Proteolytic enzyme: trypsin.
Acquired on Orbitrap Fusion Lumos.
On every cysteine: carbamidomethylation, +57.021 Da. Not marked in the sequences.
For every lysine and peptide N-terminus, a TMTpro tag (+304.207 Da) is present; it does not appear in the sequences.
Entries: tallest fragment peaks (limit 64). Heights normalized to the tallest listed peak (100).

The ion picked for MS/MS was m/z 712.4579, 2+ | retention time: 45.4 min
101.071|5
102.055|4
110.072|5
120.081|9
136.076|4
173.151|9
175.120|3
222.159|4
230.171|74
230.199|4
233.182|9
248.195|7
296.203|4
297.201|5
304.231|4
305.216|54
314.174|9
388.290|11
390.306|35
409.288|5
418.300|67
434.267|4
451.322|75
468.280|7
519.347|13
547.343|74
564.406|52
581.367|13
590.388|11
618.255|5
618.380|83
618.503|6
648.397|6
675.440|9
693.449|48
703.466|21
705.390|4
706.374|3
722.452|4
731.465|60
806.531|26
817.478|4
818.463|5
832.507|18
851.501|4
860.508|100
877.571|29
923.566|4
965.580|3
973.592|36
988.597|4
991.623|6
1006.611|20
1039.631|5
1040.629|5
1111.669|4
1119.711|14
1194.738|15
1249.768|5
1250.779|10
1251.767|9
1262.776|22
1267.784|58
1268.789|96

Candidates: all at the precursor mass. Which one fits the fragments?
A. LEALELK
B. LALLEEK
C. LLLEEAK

A
Matched b and y ions by option: 12 for A, 4 for B and 4 for C.

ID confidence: 0.99
Annotation:
m/z 451.322: y1
m/z 564.406: y2
m/z 693.449: y3
m/z 806.531: y4
m/z 877.571: y5
m/z 1006.611: y6
m/z 418.300: b1
m/z 547.343: b2
m/z 618.380: b3
m/z 731.465: b4
m/z 860.508: b5
m/z 973.592: b6
m/z 675.440: y3-H2O
m/z 988.597: y6-H2O
m/z 390.306: a1
m/z 519.347: a2
m/z 590.388: a3
m/z 703.466: a4
m/z 832.507: a5
m/z 314.174: int EAL
m/z 102.055: Imm-E
m/z 305.216: cleaved tag